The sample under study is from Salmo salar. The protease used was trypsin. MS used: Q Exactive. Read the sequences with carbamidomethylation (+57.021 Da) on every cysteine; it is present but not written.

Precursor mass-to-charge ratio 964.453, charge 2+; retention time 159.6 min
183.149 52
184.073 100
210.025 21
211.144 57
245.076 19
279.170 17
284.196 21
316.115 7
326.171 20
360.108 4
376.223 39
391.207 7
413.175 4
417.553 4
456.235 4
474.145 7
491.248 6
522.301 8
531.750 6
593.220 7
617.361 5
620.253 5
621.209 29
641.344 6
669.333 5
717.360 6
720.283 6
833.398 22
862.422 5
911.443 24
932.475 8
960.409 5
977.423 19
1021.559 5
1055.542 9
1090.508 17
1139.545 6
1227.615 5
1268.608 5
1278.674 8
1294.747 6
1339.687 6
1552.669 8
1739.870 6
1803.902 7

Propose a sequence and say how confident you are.
DEDNFVKELFAEDPLF, 0.99

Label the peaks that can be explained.
- y3, 376.223
- b5, 621.209
- y14-H2O(2+), 833.398
- internal DPL, 326.171
- b2, 245.076
- b8, 977.423
- y2, 279.170
- b9, 1090.508
- b13, 1552.669
- a5, 593.220
- internal AED, 316.115
- b4, 474.145
- y4, 491.248
- b6, 720.283
- b8-NH3, 960.409
- b3, 360.108

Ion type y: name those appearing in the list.
y2, y3 and y4.

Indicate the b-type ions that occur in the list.
b2, b3, b4, b5, b6, b8, b9 and b13.

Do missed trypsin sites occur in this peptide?
The count is 1, after K7.

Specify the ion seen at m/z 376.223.
The ion y3 gives the peak at m/z 376.223; it corresponds to the last 3 residues (PLF), charge 1+.